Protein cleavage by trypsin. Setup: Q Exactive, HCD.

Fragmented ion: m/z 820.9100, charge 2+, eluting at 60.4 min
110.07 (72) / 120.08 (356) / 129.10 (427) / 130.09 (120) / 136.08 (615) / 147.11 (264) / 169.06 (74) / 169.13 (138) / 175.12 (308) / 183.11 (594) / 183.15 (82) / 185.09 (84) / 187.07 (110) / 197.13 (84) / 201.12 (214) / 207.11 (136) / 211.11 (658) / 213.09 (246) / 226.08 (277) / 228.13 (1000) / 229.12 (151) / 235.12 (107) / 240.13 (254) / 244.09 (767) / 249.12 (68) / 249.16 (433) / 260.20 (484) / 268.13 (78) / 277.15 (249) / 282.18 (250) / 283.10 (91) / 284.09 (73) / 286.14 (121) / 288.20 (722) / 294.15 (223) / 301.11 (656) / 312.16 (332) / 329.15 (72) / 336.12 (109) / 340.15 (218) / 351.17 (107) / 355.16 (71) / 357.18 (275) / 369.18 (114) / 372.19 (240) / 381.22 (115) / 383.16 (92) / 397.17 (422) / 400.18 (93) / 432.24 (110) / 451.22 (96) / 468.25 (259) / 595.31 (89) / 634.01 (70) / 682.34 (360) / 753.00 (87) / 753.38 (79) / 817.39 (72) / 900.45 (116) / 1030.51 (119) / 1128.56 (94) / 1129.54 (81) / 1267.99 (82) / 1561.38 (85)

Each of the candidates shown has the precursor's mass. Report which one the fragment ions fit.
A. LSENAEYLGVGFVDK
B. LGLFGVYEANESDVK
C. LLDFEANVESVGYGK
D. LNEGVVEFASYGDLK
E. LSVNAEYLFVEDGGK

Answer: D
Series b and y, matched ions: 2 for A, 1 for B, 1 for C, 10 for D and 2 for E.

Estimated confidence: 99%
Matched peaks: 120.08 = imm. F, 129.10 = y1-18, 130.09 = y1-17, 136.08 = imm. Y, 147.11 = y1, 211.11 = b2-17, 228.13 = b2, 260.20 = y2, 268.13 = int EGV-18, 283.10 = int NEG-18, 286.14 = int EGV, 301.11 = int NEG, 336.12 = int YGD, 340.15 = b3-17, 357.18 = b3, 397.17 = b4-17, 400.18 = int NEGV, 432.24 = y4, 595.31 = y5, 682.34 = y6, 753.38 = y7, 900.45 = y8, 1128.56 = y10